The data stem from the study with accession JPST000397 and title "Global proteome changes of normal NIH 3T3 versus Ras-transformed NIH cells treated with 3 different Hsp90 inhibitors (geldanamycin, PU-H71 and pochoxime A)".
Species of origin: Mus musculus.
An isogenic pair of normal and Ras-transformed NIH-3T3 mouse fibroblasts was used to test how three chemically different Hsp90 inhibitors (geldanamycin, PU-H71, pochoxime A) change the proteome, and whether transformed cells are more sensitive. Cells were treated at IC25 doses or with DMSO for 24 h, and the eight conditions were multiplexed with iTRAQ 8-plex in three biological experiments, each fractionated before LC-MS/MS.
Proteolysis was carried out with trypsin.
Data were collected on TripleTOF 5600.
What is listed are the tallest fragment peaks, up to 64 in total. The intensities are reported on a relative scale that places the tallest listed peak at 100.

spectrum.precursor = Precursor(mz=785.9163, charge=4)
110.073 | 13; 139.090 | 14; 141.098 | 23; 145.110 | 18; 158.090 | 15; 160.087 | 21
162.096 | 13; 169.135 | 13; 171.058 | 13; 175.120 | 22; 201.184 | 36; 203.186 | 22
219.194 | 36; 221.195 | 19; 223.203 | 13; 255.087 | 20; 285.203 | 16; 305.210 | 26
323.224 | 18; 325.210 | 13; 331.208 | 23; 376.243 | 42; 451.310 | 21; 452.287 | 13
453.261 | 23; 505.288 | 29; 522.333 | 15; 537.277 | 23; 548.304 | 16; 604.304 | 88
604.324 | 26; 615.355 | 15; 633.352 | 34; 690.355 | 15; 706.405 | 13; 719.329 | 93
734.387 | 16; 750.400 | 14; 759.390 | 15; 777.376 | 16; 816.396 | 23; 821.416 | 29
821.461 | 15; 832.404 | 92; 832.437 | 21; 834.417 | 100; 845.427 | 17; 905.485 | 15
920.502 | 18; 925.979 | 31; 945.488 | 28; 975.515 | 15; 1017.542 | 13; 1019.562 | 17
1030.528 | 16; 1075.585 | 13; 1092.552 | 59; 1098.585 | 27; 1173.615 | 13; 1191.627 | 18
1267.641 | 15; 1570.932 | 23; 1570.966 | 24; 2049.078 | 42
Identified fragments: y1 +R 175.120, y3 +GV 331.208, y6 +GSE 604.304, y7 +D 719.329, y8 +I 832.404, y9 +L 945.488, y10 +F 1092.552, y11 +V 1191.627, b1 +(itraq8)-A 376.243, b2 +E 505.288, b3 +Q 633.352, b4 +G 690.355, b6 +SG 834.417, b8 +PV 1030.528, b13++ 925.979, b14++ +V 975.515, b15 +V 2049.078, b16++ +F 1098.585, y1-NH3 158.090, y11-H2O 1173.615, b5-H2O 759.390, b6-H2O 816.396, int GEK(itraq8)D 734.387, intact tag 305.210
Match: (itraq8)-AEQGSGPVSGEK(itraq8)DVVFLIDGSEGVR
Assignment confidence: 99%
Mods: an iTRAQ 8-plex tag on the N-terminus and an iTRAQ 8-plex tag on K12; Formula: C122[13C]14H222N36[15N]2O46; Precursor error: -7.9 ppm; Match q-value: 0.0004; Protein's organism: Mus musculus; Precursor neutral mass: 3139.636 Da; Order not shown by the fragments: S5-G6, P7-V8, S9-D13, G20-E22, G23-V24